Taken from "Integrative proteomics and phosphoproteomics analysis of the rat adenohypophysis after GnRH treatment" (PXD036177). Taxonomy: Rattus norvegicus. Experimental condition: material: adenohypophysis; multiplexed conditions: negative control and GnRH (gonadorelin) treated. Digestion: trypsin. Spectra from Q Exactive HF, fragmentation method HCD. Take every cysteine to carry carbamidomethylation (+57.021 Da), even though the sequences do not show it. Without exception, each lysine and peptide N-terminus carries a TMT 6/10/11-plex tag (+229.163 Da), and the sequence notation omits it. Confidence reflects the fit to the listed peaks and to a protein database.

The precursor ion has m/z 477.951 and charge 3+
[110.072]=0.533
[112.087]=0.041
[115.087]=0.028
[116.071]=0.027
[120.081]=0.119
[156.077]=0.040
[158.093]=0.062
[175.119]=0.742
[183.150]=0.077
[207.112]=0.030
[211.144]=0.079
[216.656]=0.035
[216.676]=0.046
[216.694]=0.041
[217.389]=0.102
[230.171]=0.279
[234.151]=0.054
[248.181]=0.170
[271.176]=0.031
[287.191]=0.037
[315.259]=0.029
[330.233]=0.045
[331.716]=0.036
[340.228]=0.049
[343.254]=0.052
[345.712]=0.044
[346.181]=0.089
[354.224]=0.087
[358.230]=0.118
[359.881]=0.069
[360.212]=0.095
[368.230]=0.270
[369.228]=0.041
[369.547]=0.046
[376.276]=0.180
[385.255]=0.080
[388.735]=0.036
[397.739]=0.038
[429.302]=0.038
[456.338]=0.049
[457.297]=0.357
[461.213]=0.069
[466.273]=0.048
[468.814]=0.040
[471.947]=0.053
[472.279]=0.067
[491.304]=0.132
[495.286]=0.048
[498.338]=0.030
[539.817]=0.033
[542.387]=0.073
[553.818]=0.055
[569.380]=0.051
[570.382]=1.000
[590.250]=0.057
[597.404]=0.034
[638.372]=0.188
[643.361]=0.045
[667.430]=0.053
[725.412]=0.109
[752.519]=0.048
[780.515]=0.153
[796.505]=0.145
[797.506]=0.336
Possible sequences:
#1 ILNHSFDK	0.99
Elemental formula: C60[13C]8H108N14[15N]2O17
Calculated monoisotopic mass: 1430.8287 Da
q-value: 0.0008
Observed mass: 1430.831 Da
Marked peaks:
immonium H 110.072
immonium F 120.081
intact tag 230.171
a1+ 315.259
b1+ 343.254
b4-NH3++ 345.712
b4++ 354.224
y1+ 376.276
b5-H2O++ 388.735
b5++ 397.739
b2+ 456.338
parent-H2O+++ 471.947
parent-NH3+++ 472.279
y2+ 491.304
a3+ 542.387
b3+ 570.382
y3+ 638.372
Probable co-eluting peptide: GAVIPIR, 2+, precursor 477.82. Ions: y1+ 175.119, b2+ 358.230, y3+ 385.255, b3+ 457.297, y4+ 498.338, b5+ 667.430, b6+ 780.515